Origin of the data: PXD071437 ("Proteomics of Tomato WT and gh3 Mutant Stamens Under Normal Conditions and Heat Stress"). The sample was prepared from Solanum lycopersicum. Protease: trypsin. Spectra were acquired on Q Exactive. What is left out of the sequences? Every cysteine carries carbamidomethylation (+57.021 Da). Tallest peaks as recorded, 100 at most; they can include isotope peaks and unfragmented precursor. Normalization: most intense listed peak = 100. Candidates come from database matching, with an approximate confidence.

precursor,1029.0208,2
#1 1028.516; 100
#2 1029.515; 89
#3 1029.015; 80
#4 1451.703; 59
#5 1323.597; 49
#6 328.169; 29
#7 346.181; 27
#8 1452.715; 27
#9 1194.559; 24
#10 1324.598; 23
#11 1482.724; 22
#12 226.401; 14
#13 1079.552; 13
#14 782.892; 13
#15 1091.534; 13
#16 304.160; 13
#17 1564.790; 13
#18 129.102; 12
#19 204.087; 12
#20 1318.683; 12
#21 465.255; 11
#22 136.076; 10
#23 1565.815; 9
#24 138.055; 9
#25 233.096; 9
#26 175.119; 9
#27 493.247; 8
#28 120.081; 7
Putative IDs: {"MTLFLKEDQLEYLEER": "almost certain"}
Modifications: none
Molecular formula: C92H145N21O30S
Error: +4.1 ppm
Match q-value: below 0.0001
Protein match: Molecular chaperone Hsp90-1 (Hsp90-1, Q6UJX4)
Position in protein: 174-189
Neutral mass: 2056.027 Da
Stretches of unproven order: M1-T2, Q9-E14
Annotated peaks:
175.119: y1
304.160: y2
1079.552: y8
1194.559: y9
1323.597: y10
1451.703: y11
1564.790: y12
782.892: y12++
233.096: b2
346.181: b3
493.247: b4
328.169: b3-H2O
465.255: a4
1029.015: precursor++
120.081: immonium F
136.076: immonium Y
1029.515: precursor++ isotope
1324.598: y10 isotope
1452.715: y11 isotope